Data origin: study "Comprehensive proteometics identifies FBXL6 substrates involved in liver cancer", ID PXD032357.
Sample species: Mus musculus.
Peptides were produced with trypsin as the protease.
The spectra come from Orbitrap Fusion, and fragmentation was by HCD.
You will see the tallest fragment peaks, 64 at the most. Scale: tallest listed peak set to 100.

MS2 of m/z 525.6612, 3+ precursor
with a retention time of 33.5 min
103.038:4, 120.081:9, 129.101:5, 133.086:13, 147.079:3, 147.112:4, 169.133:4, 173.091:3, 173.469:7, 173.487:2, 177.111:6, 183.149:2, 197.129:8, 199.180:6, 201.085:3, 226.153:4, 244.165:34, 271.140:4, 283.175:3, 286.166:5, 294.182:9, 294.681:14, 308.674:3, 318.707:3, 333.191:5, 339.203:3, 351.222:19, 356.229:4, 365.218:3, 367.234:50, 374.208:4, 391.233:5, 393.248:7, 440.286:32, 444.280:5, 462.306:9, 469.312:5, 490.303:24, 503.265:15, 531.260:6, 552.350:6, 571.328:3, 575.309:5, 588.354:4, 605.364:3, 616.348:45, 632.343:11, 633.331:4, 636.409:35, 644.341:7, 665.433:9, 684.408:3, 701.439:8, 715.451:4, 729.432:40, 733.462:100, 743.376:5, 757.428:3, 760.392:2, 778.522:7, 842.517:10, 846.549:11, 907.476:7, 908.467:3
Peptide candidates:
  IK(gg)M(ox)LILPPVPVPK | 0.99
Modifications: a diglycine remnant of ubiquitin on K2 and oxidation on M3
Chemical formula: C75H131N17O17S
Theoretical neutral mass: 1573.9630 Da
Precursor mass error: -0.8 ppm
Backbone bonds with an ion: 9 of 12
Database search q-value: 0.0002
Protein: Growth hormone receptor (Ghr, P16882)
Protein positions: 302-314
Taxon: Mus musculus
Neutral mass: 1573.962 Da
Fragment assignments:
103.038:4 n/a, 120.081:9 n/a, 129.101:5 y1-H2O, 133.086:13 n/a, 147.079:3 n/a, 147.112:4 y1, 169.133:4 int(PV-CO), 173.091:3 n/a, 173.469:7 n/a, 173.487:2 n/a, 177.111:6 n/a, 183.149:2 n/a, 197.129:8 int(PV), 199.180:6 n/a, 201.085:3 n/a, 226.153:4 y2-H2O, 244.165:34 y2, 271.140:4 n/a, 283.175:3 n/a, 286.166:5 n/a, 294.182:9 int(PPV), 294.681:14 n/a, 308.674:3 b4^2, 318.707:3 y6^2, 333.191:5 n/a, 339.203:3 b2-NH3, 351.222:19 n/a, 356.229:4 b2, 365.218:3 b5^2, 367.234:50 y7^2, 374.208:4 int(M(ox)LI), 391.233:5 int(PPVP), 393.248:7 int(PVPV), 440.286:32 y4, 444.280:5 n/a, 462.306:9 n/a, 469.312:5 n/a, 490.303:24 int(PPVPV), 503.265:15 b3, 531.260:6 n/a, 552.350:6 b4-CH4SO, 571.328:3 n/a, 575.309:5 n/a, 588.354:4 a4, 605.364:3 n/a, 616.348:45 b4, 632.343:11 n/a, 633.331:4 n/a, 636.409:35 y6, 644.341:7 n/a, 665.433:9 b5-CH4SO, 684.408:3 n/a, 701.439:8 a5, 715.451:4 n/a, 729.432:40 b5, 733.462:100 y7, 743.376:5 n/a, 757.428:3 n/a, 760.392:2 n/a, 778.522:7 b6-CH4SO, 842.517:10 b6, 846.549:11 y8, 907.476:7 n/a, 908.467:3 n/a